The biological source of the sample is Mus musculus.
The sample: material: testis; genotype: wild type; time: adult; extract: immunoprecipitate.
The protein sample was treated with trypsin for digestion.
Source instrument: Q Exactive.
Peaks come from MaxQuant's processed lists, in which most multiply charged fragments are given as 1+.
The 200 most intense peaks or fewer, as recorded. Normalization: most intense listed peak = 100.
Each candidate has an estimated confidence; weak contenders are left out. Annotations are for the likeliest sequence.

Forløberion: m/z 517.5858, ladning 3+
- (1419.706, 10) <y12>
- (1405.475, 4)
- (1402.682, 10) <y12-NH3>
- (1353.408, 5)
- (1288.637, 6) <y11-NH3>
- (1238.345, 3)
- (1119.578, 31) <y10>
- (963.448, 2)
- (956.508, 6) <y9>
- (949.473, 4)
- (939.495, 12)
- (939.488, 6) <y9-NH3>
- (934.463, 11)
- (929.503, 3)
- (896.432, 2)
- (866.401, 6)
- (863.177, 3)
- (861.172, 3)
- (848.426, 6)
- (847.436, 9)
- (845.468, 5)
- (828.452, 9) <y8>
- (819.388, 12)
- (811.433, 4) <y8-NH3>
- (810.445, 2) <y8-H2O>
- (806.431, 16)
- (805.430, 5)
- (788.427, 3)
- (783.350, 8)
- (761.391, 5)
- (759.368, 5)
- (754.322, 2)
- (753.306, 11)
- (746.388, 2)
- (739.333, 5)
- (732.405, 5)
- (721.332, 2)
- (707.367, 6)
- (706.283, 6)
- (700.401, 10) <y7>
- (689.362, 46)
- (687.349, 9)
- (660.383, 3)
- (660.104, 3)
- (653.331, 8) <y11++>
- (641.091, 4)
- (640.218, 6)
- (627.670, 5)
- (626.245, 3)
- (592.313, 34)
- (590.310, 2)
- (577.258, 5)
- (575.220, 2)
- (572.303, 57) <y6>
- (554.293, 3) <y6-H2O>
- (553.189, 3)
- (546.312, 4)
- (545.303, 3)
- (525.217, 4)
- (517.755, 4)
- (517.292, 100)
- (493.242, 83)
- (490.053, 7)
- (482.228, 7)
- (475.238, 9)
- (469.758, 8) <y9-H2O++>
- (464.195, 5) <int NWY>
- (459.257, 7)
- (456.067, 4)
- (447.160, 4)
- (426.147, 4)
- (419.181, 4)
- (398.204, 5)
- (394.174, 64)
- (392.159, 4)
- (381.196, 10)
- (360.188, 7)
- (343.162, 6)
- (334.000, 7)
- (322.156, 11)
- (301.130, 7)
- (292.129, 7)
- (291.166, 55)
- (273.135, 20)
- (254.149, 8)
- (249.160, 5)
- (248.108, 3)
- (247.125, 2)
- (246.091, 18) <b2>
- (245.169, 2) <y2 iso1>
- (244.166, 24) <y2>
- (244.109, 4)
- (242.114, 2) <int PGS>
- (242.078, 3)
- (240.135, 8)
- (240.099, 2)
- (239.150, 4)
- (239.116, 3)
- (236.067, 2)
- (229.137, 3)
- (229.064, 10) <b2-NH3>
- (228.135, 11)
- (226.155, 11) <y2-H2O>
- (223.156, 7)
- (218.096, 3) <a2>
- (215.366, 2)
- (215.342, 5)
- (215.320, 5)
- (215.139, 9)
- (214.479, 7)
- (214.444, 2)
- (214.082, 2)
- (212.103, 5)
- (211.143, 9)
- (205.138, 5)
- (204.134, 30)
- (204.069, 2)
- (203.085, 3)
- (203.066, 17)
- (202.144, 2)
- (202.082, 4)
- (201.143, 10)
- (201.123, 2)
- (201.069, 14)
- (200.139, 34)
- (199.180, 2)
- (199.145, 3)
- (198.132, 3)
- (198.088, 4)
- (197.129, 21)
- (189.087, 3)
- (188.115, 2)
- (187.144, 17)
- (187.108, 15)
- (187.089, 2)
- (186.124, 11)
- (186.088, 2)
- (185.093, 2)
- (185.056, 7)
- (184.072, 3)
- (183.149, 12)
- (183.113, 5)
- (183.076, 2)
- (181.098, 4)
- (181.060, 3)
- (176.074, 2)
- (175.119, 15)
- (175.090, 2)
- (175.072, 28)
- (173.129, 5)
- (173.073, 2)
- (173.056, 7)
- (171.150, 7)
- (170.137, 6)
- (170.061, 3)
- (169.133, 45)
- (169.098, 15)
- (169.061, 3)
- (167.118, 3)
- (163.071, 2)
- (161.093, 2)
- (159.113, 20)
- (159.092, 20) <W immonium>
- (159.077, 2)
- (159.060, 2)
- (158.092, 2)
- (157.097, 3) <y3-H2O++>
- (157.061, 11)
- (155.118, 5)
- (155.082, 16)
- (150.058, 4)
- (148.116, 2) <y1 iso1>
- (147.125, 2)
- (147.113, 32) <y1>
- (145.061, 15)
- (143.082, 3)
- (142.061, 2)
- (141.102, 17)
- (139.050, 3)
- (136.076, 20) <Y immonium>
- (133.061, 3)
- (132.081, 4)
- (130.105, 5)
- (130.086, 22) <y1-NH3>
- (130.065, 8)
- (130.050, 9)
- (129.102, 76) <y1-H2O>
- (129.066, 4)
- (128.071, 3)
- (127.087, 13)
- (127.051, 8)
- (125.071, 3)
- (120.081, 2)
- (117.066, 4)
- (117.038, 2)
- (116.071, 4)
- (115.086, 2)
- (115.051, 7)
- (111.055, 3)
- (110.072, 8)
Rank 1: MNWYQQKPGSSPK, probability 0.99
Elemental formula: C69H103N19O20S; Theoretical neutral mass: 1549.7347 Da; Precursor error: +0.5 ppm; Backbone bonds with an ion: 9 of 12; Protein match: Immunoglobulin kappa chain variable 4-90 (Igkv4-90, A0A075B5L3); Location: 54-66; Protein's organism: Mus musculus; Termini: one end was not made by the enzyme